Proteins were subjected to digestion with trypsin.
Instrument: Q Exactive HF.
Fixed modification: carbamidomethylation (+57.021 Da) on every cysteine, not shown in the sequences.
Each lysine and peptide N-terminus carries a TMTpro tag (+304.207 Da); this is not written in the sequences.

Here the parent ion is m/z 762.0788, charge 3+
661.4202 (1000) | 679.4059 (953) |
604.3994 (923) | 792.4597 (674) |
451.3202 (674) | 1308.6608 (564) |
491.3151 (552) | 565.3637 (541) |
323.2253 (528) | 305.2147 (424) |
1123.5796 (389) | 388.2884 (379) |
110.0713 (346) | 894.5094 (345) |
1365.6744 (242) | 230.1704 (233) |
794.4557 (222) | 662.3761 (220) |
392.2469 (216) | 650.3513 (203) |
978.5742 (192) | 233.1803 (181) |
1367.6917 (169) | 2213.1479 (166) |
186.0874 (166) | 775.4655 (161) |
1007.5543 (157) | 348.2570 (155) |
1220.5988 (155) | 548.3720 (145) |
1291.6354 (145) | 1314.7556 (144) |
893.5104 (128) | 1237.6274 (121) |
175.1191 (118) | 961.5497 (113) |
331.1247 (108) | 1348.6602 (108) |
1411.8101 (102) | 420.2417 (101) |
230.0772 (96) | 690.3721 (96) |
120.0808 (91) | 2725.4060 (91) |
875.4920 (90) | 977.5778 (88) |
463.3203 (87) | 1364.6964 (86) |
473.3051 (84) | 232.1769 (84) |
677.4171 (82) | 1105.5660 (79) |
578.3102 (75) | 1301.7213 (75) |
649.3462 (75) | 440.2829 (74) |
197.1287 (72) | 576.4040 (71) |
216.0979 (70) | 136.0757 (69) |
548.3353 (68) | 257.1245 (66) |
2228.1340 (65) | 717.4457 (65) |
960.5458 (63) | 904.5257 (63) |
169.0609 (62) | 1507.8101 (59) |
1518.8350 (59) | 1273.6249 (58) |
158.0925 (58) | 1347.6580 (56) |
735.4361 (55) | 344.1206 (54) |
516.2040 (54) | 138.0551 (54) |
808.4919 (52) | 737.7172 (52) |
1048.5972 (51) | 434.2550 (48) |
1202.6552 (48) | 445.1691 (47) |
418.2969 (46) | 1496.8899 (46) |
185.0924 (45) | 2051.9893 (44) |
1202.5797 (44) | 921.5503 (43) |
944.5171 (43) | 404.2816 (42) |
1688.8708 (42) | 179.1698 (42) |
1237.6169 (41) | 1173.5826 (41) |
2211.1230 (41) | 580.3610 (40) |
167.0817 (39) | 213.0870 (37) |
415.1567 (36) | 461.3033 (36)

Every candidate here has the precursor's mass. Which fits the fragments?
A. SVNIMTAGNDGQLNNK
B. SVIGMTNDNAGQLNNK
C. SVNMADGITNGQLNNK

Choose B, SVIGMTNDNAGQLNNK.

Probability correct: 0.99
Matched peaks: 451.3202 (y1), 565.3637 (y2), 679.4059 (y3), 977.5778 (y6), 392.2469 (b1), 491.3151 (b2), 604.3994 (b3), 661.4202 (b4), 792.4597 (b5), 893.5104 (b6), 1007.5543 (b7), 548.3353 (y2-NH3), 662.3761 (y3-NH3), 775.4655 (y4-NH3), 960.5458 (y6-NH3), 473.3051 (b2-H2O), 875.4920 (b6-H2O), 1347.6580 (b11-NH3), 463.3203 (a2), 576.4040 (a3), 158.0925 (internal-NA-CO), 186.0874 (internal-NA), 216.0979 (internal-TN), 230.0772 (internal-ND), 257.1245 (internal-AGQ), 331.1247 (internal-TND), 344.1206 (internal-NDN), 415.1567 (internal-NDNA), 445.1691 (internal-TNDN), 305.2147 (cleaved tag)